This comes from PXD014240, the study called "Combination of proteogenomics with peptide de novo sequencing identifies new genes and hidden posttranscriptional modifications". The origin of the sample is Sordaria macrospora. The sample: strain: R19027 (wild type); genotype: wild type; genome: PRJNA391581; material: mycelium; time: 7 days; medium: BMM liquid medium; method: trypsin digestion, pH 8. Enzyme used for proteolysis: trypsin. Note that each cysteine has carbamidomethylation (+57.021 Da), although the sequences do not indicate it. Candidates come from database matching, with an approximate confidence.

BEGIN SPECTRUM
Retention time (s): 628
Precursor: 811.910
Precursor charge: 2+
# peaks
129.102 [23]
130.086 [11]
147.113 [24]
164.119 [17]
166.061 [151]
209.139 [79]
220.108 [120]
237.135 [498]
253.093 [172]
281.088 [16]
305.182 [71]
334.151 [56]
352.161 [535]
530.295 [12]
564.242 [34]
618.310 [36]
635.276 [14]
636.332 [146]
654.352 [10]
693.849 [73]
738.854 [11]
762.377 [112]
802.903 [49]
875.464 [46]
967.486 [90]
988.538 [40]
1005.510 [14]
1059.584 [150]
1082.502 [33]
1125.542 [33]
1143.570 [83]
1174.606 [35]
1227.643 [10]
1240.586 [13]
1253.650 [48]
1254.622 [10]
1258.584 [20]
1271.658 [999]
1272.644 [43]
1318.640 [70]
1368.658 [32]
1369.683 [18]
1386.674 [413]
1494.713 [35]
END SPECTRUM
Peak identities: y1-H2O = 129.102; y1-NH3 = 130.086; y1 = 147.113; a2 = 209.139; b2 = 237.135; HD internal = 253.093; y3 = 305.182; b3-H2O = 334.151; b3 = 352.161; y10 2+ = 530.295; b5 = 564.242; y6 = 618.310; b6 = 635.276; y12 2+ = 636.332; y13 2+ = 693.849; b14 2+ = 738.854; y14 2+ = 762.377; precursor-H2O 2+ = 802.903; y8 = 875.464; y9 = 988.538; b9 = 1005.510; y10 = 1059.584; y11 = 1174.606; y12-H2O = 1253.650; y12-NH3 = 1254.622; y12 = 1271.658; b12 = 1318.640; y13 = 1386.674
Call: VHDPDALTRPTDSAK
Reliability: 0.99
Mods: none
Elemental formula: C68H111N21O25
Calculated mass: 1621.8060 Da
Matched intensity: 84%
Bonds covered: 10 of 14
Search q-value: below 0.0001
Organism: Sordaria macrospora
Neutral mass: 1621.805 Da
Stretches of unproven order: T8-R9, P10-D12, S13-A14